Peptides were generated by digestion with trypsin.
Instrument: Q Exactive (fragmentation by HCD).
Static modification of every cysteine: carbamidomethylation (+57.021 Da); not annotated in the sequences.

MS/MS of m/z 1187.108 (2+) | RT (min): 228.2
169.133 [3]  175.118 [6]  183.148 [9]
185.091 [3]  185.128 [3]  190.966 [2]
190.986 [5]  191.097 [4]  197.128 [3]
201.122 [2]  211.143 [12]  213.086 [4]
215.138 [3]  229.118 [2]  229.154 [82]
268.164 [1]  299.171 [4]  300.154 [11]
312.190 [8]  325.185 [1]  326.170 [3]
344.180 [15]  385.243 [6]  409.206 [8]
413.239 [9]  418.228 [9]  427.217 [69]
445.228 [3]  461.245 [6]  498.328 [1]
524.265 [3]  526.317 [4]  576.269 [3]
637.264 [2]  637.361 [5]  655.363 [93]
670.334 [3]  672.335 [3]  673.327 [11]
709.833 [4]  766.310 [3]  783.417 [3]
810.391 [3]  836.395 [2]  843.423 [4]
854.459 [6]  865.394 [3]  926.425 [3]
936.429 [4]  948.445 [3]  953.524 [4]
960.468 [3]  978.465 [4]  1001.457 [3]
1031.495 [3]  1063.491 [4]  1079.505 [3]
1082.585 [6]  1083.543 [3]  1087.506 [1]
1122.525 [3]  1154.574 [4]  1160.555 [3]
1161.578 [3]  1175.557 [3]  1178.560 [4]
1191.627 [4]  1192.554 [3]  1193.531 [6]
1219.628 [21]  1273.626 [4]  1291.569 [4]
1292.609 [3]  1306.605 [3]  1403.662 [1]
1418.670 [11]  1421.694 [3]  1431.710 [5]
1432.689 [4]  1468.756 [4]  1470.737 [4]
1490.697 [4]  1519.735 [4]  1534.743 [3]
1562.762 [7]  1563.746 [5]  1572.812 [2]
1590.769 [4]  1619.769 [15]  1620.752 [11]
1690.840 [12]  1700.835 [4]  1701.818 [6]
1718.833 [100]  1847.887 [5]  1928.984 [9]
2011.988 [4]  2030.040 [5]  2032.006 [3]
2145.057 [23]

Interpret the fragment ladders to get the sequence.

For the precursor at m/z 1187.108 in charge state 2+, the neutral mass is 2372.201 Da.

y-ion ladder, read starting at the C-terminus, from H2O plus a proton (19.018):
y2 229.154: +210.136 = possibly L/I + P
y3 344.180: +115.026 = D
y4 445.228: +101.048 = T
y ion 1154.574: +709.346 = a gap, not read here
y ion 1519.735: +365.161 = a gap, not read here
y ion 1590.769: +71.034 = A
y ion 1847.887: +257.118 = possibly A + W, or E + K, or E + Q
Final y -> MH+: 525.32 = a gap, not read here

The b ladder begins at 1.007 (a proton) and is read from the N-terminus:
b2 185.128: +184.121 = possibly A + L/I
b3 300.154: +115.026 = D
b4 413.239: +113.085 = L/I
b5 526.317: +113.078 = L/I
b6 655.363: +129.046 = E
b7 783.417: +128.054 = Q
b8 854.459: +71.042 = A
b9 953.524: +99.065 = V
b10 1082.585: +129.061 = E
b11 1219.628: +137.043 = H
b13 1431.710: +212.082 = possibly D + P
b14 1562.762: +131.052 = M
b15 1619.769: +57.007 = G
b16 1718.833: +99.064 = V
b18 1928.984: +210.151 = possibly L/I + P
b19 2030.040: +101.056 = T
b20 2145.057: +115.017 = D
From the last b ion to the whole peptide (MH+, less water): 210.14 = possibly L/I + P

These singly charged ions give only part of the sequence: (184.121 Da)DLLEQAVEH(212.082 Da)MGV(210.151 Da)TD(210.136 Da). Mass does not tell L from I, so L stands for either.

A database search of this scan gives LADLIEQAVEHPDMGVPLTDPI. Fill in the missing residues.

184.121 Da is LA, whose residues add up to 184.121.
212.082 Da is PD, whose residues add up to 212.080.
210.151 Da is PL, whose residues add up to 210.137.
210.136 Da is PI, whose residues add up to 210.137.
Peptide mass: 2372.193 Da (calculated).

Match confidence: 0.99
What each peak is: y2 at 229.154, y3 at 344.180, y4 at 445.228, y11 at 1154.574, y14 at 1519.735, y15 at 1590.769, y17 at 1847.887, b2 at 185.128, b3 at 300.154, b4 at 413.239, b5 at 526.317, b6 at 655.363, b7 at 783.417, b8 at 854.459, b9 at 953.524, b10 at 1082.585, b11 at 1219.628, b13 at 1431.710, b14 at 1562.762, b15 at 1619.769, b15++ at 810.391, b16 at 1718.833, b18 at 1928.984, b19 at 2030.040, b20 at 2145.057, y2-H2O at 211.143, y3-H2O at 326.170, y4-H2O at 427.217, y12-H2O at 1273.626, b6-H2O at 637.361, b16-H2O at 1700.835, b16-NH3 at 1701.818, b19-H2O at 2011.988, a4 at 385.243, a5 at 498.328, a11 at 1191.627, a14 at 1534.743, a16 at 1690.840, internal VP-CO at 169.133, internal PD-CO at 185.091, internal VP at 197.128, internal DL-CO at 201.122, internal PD at 213.086, internal LT at 215.138, internal DL at 229.118, internal QAV at 299.171, internal PLT at 312.190